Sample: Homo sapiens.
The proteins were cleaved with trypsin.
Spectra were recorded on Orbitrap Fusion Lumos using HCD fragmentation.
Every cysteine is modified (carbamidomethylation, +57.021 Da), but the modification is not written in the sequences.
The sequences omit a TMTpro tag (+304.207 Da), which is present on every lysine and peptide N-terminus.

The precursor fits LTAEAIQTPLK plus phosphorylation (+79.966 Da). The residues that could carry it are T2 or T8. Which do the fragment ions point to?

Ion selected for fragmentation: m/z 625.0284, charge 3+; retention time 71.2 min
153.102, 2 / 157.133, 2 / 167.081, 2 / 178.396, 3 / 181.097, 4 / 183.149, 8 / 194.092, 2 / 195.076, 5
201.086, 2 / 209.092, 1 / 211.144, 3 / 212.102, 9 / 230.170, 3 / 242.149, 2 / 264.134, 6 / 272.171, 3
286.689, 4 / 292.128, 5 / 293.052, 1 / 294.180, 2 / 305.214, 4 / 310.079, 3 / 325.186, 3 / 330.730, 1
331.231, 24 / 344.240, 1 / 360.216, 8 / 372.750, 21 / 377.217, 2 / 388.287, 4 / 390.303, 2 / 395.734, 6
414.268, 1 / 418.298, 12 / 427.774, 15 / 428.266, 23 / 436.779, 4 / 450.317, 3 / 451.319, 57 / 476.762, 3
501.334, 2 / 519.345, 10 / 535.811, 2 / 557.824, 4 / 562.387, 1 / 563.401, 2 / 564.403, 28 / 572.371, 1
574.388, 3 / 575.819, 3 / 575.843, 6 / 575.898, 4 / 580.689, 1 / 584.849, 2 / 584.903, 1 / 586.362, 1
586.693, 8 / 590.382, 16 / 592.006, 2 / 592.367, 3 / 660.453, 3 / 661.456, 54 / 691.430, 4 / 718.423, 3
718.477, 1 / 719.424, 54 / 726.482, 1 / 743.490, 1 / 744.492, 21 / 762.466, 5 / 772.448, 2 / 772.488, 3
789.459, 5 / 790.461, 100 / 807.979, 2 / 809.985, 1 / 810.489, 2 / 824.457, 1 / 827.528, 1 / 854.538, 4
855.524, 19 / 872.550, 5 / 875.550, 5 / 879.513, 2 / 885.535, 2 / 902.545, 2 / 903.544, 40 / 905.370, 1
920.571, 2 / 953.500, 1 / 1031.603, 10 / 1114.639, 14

T8 bears the modification, and the peptide is LTAEAIQT(+79.97)PLK. On the basis of b_4 at 719.424, b_5 at 790.461 and b_6 at 903.544, the site that fits is T8, not T2.

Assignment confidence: confident, 99%
Peak annotations: 183.149 (int(PL-CO)) | 201.086 (int(AE)) | 211.144 (int(PL)) | 242.149 (int(IQ)) | 305.214 (tag ion) | 310.079 (int(QT(+79.97))) | 331.231 (y_3 2+) | 372.750 (y_4-H3PO4 2+) | 390.303 (a_1) | 418.298 (b_1) | 436.779 (y_5-H3PO4 2+) | 451.319 (y_1) | 476.762 (y_5-H2O 2+) | 501.334 (b_2-H2O) | 519.345 (b_2) | 562.387 (a_3) | 564.403 (y_2) | 572.371 (b_3-H2O) | 590.382 (b_3) | 592.367 (p-H3PO4 3+) | 661.456 (y_3) | 691.430 (a_4) | 719.424 (b_4) | 744.492 (y_4-H3PO4) | 762.466 (a_5) | 772.448 (b_5-H2O) | 790.461 (b_5) | 824.457 (y_4-H2O) | 872.550 (y_5-H3PO4) | 875.550 (a_6) | 885.535 (b_6-H2O) | 903.544 (b_6) | 953.500 (y_5-NH3) | 1031.603 (b_7) | 1114.639 (b_8-H3PO4)